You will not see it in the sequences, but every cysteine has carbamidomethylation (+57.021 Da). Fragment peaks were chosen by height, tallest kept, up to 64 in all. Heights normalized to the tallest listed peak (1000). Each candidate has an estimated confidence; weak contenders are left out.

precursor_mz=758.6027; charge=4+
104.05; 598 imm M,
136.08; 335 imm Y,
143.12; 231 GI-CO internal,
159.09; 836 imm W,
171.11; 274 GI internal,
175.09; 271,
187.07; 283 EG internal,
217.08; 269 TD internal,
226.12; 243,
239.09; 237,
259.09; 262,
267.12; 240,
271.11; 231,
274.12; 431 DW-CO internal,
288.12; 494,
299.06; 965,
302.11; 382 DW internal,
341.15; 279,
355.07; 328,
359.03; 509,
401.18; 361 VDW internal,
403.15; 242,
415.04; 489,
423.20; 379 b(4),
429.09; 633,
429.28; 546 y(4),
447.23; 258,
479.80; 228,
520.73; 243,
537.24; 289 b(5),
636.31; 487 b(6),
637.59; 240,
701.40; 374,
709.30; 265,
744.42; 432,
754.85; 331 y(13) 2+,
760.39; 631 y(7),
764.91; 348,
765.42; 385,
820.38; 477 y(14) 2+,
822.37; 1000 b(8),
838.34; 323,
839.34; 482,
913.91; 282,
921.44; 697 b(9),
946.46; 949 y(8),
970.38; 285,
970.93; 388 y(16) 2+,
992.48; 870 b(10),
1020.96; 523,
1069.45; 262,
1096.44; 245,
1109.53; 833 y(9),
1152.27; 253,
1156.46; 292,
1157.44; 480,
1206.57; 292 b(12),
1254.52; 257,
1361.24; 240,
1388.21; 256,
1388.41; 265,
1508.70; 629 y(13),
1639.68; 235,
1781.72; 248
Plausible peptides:
- DGIHNVEGVAVDWMGDNLYWTDDGPKK [0.99]
Modified residues: none | Formula: C134H195N35O44S | Mass error: -0.0 ppm | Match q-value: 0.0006 | Species: Homo sapiens

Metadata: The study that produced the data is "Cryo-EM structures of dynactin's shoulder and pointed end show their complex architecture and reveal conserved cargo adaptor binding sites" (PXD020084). This one is from Homo sapiens. The sample: run type: fraction series; material: purified dynactin complex from brain; treatment: BS3 crosslinking; dose: 1.5 mM BS3; time: 2 hours crosslinking at 4 °C; extract: strong cation exchange crosslink enrichment; fraction: SCX fractions 24-27. Digestion enzyme: trypsin. Acquisition instrument: Orbitrap Fusion Lumos.